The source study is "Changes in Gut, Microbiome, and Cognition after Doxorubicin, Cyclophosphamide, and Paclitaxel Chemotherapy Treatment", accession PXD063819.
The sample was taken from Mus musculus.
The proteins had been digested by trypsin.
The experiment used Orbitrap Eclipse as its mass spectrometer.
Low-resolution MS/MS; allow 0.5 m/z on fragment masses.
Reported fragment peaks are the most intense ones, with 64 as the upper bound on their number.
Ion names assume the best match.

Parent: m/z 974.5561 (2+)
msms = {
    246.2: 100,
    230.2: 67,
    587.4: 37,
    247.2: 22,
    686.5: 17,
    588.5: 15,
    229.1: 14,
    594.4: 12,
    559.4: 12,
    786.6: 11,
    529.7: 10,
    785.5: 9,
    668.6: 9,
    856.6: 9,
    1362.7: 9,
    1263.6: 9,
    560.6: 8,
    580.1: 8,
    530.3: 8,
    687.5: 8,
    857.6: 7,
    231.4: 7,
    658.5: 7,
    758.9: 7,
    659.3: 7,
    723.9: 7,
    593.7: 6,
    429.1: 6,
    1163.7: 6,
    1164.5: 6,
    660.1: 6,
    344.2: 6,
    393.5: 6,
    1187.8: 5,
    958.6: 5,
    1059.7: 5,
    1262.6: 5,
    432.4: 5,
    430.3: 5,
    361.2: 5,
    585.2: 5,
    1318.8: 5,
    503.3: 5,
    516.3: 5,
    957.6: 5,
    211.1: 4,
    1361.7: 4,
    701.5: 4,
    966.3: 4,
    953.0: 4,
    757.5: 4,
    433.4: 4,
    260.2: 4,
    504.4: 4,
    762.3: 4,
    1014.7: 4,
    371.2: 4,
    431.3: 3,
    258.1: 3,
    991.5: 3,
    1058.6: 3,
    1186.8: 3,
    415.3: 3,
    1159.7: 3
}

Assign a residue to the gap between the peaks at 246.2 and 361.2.
Peak-to-peak difference 115.0; matches aspartate (D), residue mass 115.0.

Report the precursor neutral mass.
First m/z − 1.00728, then × 2: 1947.098 Da.

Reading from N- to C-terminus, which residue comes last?
R, arginine.

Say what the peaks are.
| m/z | ion |
|---|---|
| 246.2 | y2 |
| 361.2 | y3 |
| 432.4 | y4 |
| 503.3 | y5 |
| 762.3 | y7 |
| 991.5 | y9 |
| 1262.6 | y12 |
| 1361.7 | y13 |
| 587.4 | b1 |
| 686.5 | b2 |
| 785.5 | b3 |
| 856.6 | b4 |
| 957.6 | b5 |
| 1058.6 | b6 |
| 1186.8 | b7 |
| 594.4 | b7^2 |
| 229.1 | y2-NH3 |
| 344.2 | y3-NH3 |
| 668.6 | b2-H2O |
| 559.4 | a1 |
| 658.5 | a2 |
| 757.5 | a3 |
| 588.5 | b1 13C |
| 687.5 | b2 13C |

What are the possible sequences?
1. (tmt)-K(tmt)VVATTQMQAADAR | 0.99

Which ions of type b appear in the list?
b1, b2, b3, b4, b5, b6 and b7.

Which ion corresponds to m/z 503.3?
For m/z 503.3, the assignment is y5: the last 5 residues (AADAR), charge 1+.

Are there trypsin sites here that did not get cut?
No cut occurred after K1, so the count is 1.